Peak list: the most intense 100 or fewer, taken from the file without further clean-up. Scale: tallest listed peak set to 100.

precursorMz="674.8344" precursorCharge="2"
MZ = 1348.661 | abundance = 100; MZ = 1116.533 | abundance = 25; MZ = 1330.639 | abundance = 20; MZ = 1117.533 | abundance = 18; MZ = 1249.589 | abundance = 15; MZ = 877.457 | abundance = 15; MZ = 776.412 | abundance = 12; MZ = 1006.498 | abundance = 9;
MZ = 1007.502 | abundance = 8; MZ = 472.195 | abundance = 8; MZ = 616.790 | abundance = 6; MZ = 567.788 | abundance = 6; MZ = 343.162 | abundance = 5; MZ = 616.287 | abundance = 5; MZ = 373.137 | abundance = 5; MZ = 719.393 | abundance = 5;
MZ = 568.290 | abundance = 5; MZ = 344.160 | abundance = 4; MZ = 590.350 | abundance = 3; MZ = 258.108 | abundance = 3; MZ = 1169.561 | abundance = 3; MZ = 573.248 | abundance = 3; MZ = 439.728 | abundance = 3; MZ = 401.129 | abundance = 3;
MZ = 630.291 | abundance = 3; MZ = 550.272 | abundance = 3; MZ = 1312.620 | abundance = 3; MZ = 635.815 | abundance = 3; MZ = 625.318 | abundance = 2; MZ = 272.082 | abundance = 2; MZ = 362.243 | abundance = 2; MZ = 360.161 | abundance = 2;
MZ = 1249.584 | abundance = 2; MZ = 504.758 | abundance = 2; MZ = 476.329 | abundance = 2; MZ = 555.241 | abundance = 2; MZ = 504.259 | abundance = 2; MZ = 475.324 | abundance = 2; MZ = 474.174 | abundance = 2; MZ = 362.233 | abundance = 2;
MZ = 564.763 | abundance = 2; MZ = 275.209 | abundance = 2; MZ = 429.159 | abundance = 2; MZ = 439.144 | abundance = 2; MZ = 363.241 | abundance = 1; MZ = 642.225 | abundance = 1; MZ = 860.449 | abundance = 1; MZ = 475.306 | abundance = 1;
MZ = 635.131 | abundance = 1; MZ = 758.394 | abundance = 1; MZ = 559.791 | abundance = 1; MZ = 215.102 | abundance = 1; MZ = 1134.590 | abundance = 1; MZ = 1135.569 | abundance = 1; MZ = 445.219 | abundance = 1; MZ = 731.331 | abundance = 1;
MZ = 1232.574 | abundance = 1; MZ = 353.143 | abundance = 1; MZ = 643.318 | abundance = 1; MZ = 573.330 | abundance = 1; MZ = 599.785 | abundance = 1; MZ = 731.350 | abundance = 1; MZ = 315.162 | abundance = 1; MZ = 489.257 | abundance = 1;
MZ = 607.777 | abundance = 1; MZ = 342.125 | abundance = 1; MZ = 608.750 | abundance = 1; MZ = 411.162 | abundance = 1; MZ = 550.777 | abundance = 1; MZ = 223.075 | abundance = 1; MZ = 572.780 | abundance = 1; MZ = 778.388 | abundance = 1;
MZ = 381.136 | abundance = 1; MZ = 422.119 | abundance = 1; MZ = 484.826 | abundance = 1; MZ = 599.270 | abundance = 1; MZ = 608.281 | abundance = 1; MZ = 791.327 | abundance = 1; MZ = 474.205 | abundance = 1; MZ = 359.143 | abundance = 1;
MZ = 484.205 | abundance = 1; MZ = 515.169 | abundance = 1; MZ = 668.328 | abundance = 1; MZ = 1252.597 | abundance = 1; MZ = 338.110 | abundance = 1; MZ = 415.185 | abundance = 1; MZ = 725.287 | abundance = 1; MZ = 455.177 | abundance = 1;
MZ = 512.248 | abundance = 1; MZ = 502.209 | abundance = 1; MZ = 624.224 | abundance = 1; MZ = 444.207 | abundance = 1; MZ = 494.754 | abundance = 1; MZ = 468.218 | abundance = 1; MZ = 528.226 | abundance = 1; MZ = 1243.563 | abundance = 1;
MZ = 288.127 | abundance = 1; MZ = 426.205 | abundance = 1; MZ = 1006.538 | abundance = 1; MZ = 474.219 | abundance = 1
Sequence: VDQETGEDLSKK, 99%
Molecular formula: C55H93N15O24
Mass error: +1.8 ppm
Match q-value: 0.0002
From protein: Polyribonucleotide nucleotidyltransferase (pnp, B8GWZ0)
Protein positions: 694-705
Organism: Caulobacter vibrioides
Neutral mass: 1347.654 Da
Assignments: 1348.661 (precursor), 1116.533 (y10-H2O), 1117.533 (y10-H2O M+1), 1249.589 (y11), 877.457 (y8), 776.412 (y7), 1006.498 (y9), 1007.502 (y9 M+1), 472.195 (b4), 616.790 (y11-NH3++), 567.788 (y10++), 343.162 (b3), 616.287 (y11-H2O++), 373.137 (int. DQE), 719.393 (y6), 568.290 (y10++ M+1), 590.350 (y5), 573.248 (b5), 362.243 (y3), 555.241 (b5-H2O), 475.324 (y4), 275.209 (y2), 860.449 (y8-NH3), 758.394 (y7-H2O), 215.102 (b2), 1232.574 (y11-NH3), 573.330 (y5-NH3), 315.162 (a3), 455.177 (b4-NH3), 444.207 (a4), 494.754 (y9-H2O++)

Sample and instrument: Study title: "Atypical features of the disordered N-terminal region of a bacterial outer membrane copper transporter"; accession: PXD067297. Organism of origin: Caulobacter vibrioides NA1000. The digestion used trypsin. What were the spectra measured on? timsTOF Pro.